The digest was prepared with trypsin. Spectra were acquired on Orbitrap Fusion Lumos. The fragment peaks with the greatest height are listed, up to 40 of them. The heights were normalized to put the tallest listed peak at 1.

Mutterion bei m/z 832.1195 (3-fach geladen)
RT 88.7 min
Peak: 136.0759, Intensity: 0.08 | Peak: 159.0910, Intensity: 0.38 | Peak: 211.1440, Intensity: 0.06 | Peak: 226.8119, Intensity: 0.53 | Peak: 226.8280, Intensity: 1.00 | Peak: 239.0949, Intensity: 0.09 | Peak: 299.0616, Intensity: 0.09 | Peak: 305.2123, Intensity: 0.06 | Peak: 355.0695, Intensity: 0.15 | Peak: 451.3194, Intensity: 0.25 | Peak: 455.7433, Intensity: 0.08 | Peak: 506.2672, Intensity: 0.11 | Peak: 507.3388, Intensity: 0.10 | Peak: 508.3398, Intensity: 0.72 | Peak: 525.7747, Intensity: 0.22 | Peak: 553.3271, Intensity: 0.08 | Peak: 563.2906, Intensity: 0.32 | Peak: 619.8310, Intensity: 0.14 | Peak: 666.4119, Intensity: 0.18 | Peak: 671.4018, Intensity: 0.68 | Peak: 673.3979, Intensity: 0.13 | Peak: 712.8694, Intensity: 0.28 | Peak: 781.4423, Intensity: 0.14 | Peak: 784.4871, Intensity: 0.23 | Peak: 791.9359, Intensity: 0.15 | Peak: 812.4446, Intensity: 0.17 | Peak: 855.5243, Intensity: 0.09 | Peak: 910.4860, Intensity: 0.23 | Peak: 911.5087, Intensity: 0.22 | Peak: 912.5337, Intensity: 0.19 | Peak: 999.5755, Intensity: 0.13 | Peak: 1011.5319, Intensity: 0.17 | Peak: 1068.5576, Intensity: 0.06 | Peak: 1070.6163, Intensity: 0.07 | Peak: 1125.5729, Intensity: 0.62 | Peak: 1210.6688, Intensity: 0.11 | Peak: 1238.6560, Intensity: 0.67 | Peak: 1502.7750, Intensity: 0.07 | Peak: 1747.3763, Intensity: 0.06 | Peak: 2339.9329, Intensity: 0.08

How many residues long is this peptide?
Number of residues: 18.

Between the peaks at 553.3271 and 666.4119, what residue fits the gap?
The match is leucine or isoleucine (L/I): gap 113.0848, residue mass 113.0841.

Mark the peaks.
y2 = 508.3398, y3 = 671.4018, b9 = 1238.6560, b8 = 1125.5729, W immonium = 159.0910, y1 = 451.3194, b5 = 910.4860, y4 = 784.4871, y6 = 912.5337, b3 = 666.4119, b6 = 1011.5319, b4 = 781.4423, y7 = 999.5755, a9 = 1210.6688, y5 = 855.5243, Y immonium = 136.0759, b2 = 553.3271, y8 = 1070.6163, b7 = 1068.5576, intact tag = 305.2123

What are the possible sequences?
[+304.2071]-TFLDQ[+0.9840]TGGLWASGALYGK[+304.2071], probability 99%

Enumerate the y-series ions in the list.
y1, y2, y3, y4, y5, y6, y7 and y8.

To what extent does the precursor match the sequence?
Using the theoretical m/z of 832.1206, one obtains an error of -1.4 ppm.